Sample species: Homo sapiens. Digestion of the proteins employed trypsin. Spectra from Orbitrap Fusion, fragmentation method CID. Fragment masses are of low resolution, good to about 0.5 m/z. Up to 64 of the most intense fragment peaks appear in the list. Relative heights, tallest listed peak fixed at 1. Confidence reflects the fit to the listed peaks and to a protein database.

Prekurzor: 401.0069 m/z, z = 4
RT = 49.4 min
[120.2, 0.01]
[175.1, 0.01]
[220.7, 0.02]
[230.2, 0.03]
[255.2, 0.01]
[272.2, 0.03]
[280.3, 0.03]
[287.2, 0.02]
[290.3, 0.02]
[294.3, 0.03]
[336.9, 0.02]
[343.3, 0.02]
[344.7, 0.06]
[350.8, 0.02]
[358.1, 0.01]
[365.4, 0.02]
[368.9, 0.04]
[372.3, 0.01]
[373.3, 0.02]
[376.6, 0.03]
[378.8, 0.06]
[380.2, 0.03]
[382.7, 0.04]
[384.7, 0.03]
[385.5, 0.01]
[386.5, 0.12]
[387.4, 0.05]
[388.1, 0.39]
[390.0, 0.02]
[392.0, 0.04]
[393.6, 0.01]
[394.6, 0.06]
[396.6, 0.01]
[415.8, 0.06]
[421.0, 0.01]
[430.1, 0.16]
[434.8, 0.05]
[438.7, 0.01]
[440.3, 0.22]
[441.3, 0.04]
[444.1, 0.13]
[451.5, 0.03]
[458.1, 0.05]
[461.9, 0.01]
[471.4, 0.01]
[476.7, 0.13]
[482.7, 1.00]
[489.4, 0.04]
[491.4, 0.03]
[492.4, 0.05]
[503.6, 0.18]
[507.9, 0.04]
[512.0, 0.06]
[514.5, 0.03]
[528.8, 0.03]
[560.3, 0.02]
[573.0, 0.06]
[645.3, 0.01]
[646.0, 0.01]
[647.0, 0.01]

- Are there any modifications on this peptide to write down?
  Yes. Present: a TMT 6/10/11-plex tag on the N-terminus and a TMT 6/10/11-plex tag on K1.

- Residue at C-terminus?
  R = arginine.

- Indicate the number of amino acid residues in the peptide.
  The peptide has 10 residues.

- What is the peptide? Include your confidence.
  [TMT6plex]-K[TMT6plex]LSAFRPAPR
Match confidence: secure
Other contenders: -

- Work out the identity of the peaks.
  272.2 [y2], 343.3 [y3], 388.1 [b6^3+], 430.1 [b4^2+], 440.3 [y4], 441.3 [y4 13C], 444.1 [b8^3+], 476.7 [b9^3+], 503.6 [b5^2+], 507.9 [y9^2+]

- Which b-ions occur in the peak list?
  b4, b5, b6, b8 and b9.